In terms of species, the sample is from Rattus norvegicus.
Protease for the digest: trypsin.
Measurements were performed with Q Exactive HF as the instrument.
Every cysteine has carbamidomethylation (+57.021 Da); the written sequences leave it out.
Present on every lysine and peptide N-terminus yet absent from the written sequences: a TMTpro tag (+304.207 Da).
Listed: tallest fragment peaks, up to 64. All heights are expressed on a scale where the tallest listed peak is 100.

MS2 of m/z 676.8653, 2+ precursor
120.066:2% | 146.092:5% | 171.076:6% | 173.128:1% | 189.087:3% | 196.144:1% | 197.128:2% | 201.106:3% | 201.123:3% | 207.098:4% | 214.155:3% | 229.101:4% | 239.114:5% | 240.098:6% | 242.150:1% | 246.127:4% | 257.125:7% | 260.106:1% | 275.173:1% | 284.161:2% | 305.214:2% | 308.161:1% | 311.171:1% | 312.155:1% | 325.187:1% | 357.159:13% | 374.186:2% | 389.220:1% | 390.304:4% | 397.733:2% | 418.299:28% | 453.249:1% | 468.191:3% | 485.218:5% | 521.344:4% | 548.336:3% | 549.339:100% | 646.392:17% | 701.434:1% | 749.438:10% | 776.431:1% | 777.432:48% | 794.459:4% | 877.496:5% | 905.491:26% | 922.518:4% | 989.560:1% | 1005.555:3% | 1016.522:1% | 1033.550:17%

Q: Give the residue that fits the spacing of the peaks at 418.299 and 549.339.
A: The spacing comes out at 131.040. That corresponds to methionine (M), residue mass 131.040.

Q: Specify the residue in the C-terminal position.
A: It is threonine (T).

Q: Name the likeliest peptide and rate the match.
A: LMPMQQIST, high

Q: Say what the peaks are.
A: y1 120.066; internal IS-CO 173.128; y2-H2O 189.087; internal MP-CO 201.106; internal IS 201.123; y2 207.098; internal QI-CO 214.155; internal MP 229.101; internal QI 242.150; internal QQ 257.125; internal MQ 260.106; whole tag 305.214; internal PMQ 357.159; a1 390.304; b1 418.299; internal PMQQ 485.218; a2 521.344; b2 549.339; b3 646.392; a4 749.438; b4 777.432; a5 877.496; b5 905.491; a6 1005.555; b6-NH3 1016.522; b6 1033.550